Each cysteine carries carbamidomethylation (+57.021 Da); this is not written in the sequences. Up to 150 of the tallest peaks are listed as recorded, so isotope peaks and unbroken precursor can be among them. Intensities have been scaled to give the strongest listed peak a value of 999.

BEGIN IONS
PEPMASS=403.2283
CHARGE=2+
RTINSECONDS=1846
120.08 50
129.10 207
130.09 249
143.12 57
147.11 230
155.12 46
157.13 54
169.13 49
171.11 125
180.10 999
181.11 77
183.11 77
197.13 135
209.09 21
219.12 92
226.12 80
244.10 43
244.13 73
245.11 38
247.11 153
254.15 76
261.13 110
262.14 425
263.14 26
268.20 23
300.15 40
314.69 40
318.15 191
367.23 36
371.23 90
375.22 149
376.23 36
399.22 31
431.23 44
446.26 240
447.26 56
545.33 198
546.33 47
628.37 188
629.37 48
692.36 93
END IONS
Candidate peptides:
1. IM(ox)VAIDK, confident, 99%
Elemental formula: C35H64N8O11S; Precursor mass error: +0.6 ppm; Bonds covered: 6 of 6; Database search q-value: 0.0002; Measured neutral mass: 804.442 Da
Marked peaks: 262.14 (y2), 130.09 (y1-17), 446.26 (y4), 147.11 (y1), 129.10 (y1-18), 545.33 (y5), 318.15 (internal M(ox)VA), 628.37 (y6-64), 375.22 (y3), 197.13 (b2-64), 261.13 (b2), 692.36 (y6), 371.23 (precursor-64^2), 244.13 (y2-18), 447.26 (y4 isotope), 629.37 (y6-64 isotope), 546.33 (y5 isotope), 431.23 (b4), 300.15 (internal AID), 245.11 (y2-17), 376.23 (y3 isotope), 367.23 (b4-64), 399.22 (internal VAID), 263.14 (y2 isotope)

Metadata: Taxon: Synechococcus elongatus PCC 7942 = FACHB-805. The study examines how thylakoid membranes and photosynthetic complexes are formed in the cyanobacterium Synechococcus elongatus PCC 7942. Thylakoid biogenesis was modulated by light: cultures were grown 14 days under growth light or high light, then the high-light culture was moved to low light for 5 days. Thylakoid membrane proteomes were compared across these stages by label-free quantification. Sample details: strain: PCC 7942; material: isolated thylakoid membranes; genotype: wild type; medium: BG11; treatment: growth light (40 µmol photons m-2 s-1); time: 14 days. Digestion: trypsin. The peptides were measured on Q Exactive.